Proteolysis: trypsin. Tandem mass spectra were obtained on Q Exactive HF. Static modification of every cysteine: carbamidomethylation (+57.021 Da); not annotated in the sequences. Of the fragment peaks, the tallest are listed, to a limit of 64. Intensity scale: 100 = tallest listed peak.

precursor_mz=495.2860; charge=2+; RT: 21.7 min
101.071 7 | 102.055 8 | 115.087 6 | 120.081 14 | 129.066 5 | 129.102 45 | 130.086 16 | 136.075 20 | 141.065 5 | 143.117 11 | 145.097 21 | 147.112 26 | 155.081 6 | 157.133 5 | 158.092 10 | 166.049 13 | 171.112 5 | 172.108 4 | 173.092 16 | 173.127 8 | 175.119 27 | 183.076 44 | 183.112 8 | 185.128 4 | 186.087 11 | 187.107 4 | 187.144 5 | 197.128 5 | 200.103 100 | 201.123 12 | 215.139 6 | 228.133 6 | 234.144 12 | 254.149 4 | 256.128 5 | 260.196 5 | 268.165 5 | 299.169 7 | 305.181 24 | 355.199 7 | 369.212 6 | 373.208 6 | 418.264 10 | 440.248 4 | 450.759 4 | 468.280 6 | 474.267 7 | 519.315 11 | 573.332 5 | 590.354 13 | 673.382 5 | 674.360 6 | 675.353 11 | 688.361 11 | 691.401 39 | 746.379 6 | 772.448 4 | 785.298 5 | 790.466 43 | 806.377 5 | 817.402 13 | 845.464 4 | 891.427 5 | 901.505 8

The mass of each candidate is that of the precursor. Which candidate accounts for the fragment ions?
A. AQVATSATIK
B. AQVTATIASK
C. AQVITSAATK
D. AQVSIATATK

B. The b and y ions that match come to 7 for A, 10 for B, 5 for C and 5 for D.

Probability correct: 99%
Explained peaks:
m/z 101.07: immonium Q
m/z 129.10: y1-H2O
m/z 130.09: y1-NH3
m/z 145.10: internal-TA-CO
m/z 147.11: y1
m/z 155.08: internal-TA-H2O
m/z 157.13: internal-IA-CO
m/z 172.11: a2
m/z 173.09: internal-TA
m/z 173.13: internal-VT-CO
m/z 183.08: b2-NH3
m/z 183.11: internal-VT-H2O
m/z 185.13: internal-IA
m/z 187.14: internal-TI-CO
m/z 197.13: internal-TI-H2O
m/z 200.10: b2
m/z 201.12: internal-VT
m/z 215.14: internal-TI
m/z 228.13: internal-QV
m/z 234.14: y2
m/z 299.17: b3
m/z 305.18: y3
m/z 373.21: internal-VTAT
m/z 418.26: y4
m/z 450.76: y9-H2O^2
m/z 519.32: y5
m/z 590.35: y6
m/z 673.38: y7-H2O
m/z 691.40: y7
m/z 772.45: y8-H2O
m/z 790.47: y8
m/z 901.51: y9-NH3